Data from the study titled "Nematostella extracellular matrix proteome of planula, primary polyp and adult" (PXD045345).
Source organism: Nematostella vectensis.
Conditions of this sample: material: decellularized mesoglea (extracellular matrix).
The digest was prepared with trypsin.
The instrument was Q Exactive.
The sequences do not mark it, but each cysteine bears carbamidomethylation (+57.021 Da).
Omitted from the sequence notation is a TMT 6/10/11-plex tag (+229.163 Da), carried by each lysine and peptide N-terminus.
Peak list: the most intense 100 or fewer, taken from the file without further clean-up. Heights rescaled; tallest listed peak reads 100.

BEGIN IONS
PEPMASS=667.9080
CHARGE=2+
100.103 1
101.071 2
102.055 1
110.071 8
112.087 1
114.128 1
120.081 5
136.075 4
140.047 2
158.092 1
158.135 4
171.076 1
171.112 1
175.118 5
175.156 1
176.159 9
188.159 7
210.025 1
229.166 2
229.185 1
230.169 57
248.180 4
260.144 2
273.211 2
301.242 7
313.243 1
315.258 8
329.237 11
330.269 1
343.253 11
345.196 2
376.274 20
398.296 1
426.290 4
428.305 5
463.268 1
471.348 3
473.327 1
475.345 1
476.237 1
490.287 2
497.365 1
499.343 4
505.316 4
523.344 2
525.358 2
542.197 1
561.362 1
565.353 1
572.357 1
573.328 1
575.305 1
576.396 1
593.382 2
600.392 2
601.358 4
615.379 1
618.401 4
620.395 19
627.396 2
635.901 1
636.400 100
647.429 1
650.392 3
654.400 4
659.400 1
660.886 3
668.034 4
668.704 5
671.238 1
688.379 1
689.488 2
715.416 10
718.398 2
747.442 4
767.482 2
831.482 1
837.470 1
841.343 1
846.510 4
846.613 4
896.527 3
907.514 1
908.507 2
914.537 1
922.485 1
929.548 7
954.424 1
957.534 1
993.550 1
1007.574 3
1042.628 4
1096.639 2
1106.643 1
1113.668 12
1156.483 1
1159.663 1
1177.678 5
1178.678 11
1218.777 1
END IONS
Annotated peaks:
ion	m/z
y1 +K	376.27
y2 +F	523.34
y3 +P	620.40
y6 +ATD	907.51
b1 +V	329.24
b2 +V	428.31
b3 +A	499.34
b4 +T	600.39
b5 +D	715.42
y4-NH3	718.40
a1	301.24
a3	471.35
immonium F	120.08
tag ion	230.17
Candidate sequences:
1. VVATDPFK (99%)
Molecular formula: C57[13C]8H105N11[15N]2O16
Calculated mass: 1333.8011 Da
Matched intensity: 32%
Backbone bonds with an ion: 7 of 7
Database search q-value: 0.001
Protein match: Uncharacterized protein (NEMVEDRAFT_v1g179187, A7RL17)
Observed mass: 1333.801 Da
Order taken from the database: none